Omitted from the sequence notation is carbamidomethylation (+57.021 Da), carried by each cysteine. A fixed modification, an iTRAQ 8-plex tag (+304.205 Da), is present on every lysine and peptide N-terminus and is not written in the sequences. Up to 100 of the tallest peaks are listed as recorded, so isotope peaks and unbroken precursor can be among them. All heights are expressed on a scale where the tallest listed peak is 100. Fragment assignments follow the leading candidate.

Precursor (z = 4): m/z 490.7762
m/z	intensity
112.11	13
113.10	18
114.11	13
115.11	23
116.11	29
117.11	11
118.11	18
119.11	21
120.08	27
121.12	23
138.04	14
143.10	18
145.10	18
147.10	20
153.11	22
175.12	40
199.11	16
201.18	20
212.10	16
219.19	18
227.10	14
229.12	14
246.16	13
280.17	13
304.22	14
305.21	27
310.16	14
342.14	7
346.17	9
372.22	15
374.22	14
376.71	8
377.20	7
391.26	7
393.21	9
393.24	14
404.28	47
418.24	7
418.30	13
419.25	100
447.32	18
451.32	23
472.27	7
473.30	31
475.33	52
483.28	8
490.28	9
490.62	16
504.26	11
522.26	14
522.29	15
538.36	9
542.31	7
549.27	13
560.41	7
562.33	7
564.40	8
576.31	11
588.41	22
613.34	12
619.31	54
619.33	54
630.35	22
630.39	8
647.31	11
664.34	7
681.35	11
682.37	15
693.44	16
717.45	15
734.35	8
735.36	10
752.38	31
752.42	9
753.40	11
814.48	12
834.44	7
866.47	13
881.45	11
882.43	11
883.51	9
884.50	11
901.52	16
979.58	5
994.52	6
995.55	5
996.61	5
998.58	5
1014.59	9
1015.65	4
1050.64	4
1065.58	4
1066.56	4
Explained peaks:
175.12  y1+
246.16  y2+
522.26  y4+
619.31  y5+
310.16  y5++
734.35  y6+
419.25  b1+
630.35  b3+
814.48  b5+
901.52  b6+
1014.59  b7+
229.12  y2-NH3+
504.26  y4-H2O+
883.51  b6-H2O+
391.26  a1+
305.21  whole tag
113.10  reporter
114.11  reporter
115.11  reporter
116.11  reporter
117.11  reporter
118.11  reporter
119.11  reporter
121.12  reporter
Peptide call: NPNLASLIVDPEFAR
ID confidence: confident, 99%
Elemental formula: C81[13C]7H142N23[15N]O26
Monoisotopic mass: 1959.0732 Da
Cleavages seen: 10 of 14
Measured neutral mass: 1959.076 Da
Order not fixed by the main ion series: P2-N3, L4-A5, I8-V9, E12-F13

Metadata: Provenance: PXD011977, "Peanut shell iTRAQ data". The sample was taken from Arachis hypogaea. Conditions of this sample: run type: fraction series; material: shell; extract: high-pH reversed-phase peptide fraction; itraq channels: mixed treatment conditions. The digestion used trypsin. MS used: TripleTOF 5600.